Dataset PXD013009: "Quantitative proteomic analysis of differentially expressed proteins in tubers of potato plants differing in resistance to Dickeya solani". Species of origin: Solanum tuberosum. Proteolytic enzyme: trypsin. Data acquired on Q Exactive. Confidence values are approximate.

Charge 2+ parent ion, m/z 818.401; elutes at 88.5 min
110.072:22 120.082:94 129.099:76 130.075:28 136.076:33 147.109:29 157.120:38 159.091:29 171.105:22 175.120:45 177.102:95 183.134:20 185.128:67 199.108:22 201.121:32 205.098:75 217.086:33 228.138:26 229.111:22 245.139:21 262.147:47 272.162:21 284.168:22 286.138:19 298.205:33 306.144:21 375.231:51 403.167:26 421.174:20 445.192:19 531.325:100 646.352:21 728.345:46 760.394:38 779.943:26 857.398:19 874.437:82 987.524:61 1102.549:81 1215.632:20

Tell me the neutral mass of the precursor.
The m/z less the proton mass (1.00728), all multiplied by 2, is 1634.787 Da.

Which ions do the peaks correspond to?
y1 175.120; y2 262.147; y3 375.231; y5 531.325; y6 646.352; y7 760.394; y8 874.437; y9 987.524; y10 1102.549; y11 1215.632; b2 205.098; b3 306.144; b4 421.174; b4-H2O 403.167; a2 177.102; int(LS) 201.121; int(TDLD) 445.192; F immonium 120.082

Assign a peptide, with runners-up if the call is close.
GFTDLDLNNDGVLSR
Assignment confidence: 0.99
Could also be: none

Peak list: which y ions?
y1, y2, y3, y5, y6, y7, y8, y9, y10 and y11.

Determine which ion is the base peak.
The ion at m/z 531.325 is y5, corresponding to the last 5 residues (GVLSR), charge 1+.

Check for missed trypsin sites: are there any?
Zero.

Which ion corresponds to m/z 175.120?
The ion y1 accounts for m/z 175.120: the last residue (R), charge 1+.